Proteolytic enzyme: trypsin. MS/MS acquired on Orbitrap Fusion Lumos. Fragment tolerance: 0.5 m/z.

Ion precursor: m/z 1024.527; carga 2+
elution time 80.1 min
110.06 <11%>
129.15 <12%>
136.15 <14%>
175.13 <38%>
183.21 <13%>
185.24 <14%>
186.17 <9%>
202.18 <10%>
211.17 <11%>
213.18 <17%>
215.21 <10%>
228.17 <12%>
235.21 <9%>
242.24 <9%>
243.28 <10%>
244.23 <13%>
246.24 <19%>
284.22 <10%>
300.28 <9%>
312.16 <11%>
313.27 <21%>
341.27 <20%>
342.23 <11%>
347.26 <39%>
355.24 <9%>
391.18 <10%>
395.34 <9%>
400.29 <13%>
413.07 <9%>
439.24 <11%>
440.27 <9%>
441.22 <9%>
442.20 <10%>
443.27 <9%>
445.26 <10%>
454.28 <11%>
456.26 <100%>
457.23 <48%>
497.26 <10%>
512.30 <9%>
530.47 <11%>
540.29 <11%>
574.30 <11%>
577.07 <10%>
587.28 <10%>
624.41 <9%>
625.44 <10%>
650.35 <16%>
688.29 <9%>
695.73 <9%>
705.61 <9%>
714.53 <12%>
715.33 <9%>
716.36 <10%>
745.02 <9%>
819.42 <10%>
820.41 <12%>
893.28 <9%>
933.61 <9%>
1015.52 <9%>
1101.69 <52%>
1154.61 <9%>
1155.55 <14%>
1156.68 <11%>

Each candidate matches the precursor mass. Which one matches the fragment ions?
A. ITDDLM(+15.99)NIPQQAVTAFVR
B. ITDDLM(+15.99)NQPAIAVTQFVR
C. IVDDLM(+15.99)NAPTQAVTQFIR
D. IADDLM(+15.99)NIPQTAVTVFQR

Candidate B: ITDDLM(+15.99)NQPAIAVTQFVR. Matched b and y ions by option: 5 for A, 9 for B, 3 for C and 6 for D.

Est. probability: 0.99
What each peak is: 175.13 -> y1 | 215.21 -> b2 | 312.16 -> b3-H2O | 445.26 -> b4 | 540.29 -> b5-H2O | 650.35 -> y5 | 819.42 -> b7 | 820.41 -> y7 | 933.61 -> y8 | 1015.52 -> parent-H2O^2+ | 1101.69 -> y10